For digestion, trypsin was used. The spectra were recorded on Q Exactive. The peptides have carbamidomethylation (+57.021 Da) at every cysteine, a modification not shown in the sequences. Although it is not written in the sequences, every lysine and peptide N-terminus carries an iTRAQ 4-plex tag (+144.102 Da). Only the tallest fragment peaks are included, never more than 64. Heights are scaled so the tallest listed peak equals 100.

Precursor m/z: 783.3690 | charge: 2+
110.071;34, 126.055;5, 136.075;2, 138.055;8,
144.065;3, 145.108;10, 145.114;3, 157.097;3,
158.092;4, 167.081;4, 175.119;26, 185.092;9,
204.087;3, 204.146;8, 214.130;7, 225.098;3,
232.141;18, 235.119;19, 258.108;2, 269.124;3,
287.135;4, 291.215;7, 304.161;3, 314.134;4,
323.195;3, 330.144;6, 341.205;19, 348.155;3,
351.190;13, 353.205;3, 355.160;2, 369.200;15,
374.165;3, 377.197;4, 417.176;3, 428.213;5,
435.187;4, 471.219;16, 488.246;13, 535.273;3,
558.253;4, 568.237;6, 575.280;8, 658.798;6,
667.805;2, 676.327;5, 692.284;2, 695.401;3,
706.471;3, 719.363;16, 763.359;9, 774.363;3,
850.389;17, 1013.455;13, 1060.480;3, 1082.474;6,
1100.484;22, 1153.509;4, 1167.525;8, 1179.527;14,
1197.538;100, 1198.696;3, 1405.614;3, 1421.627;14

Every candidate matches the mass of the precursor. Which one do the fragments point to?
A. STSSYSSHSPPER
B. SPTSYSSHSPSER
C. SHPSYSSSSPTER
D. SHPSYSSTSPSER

D fits best. b and y ions with a match: 4 for A, 6 for B, 11 for C and 13 for D.

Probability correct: 99%
Fragment assignments:
1197.538	y11
110.071	imm. H
175.119	y1
1100.484	y10
341.205	a2
235.119	int. HP
232.141	b1
850.389	y8
471.219	y4-NH3
369.200	b2
1179.527	y11-H2O
351.190	b2-H2O
488.246	y4
1013.455	y9
145.108	whole tag
763.359	y7
185.092	int. PS
204.146	a1
575.280	y5
330.144	int. PSY-H2O
658.798	y12-H2O(2+)
1082.474	y10-H2O
676.327	y6
167.081	int. PS-H2O
435.187	int. PSYS
158.092	y1-NH3
314.134	int. PSE
558.253	y5-NH3
287.135	y2-NH3
374.165	y3-NH3
535.273	b4-H2O
348.155	int. PSY
157.097	int. PS-CO
774.363	prec-H2O(2+)
304.161	y2
1060.480	b9-H2O
136.075	imm. Y
667.805	y12(2+)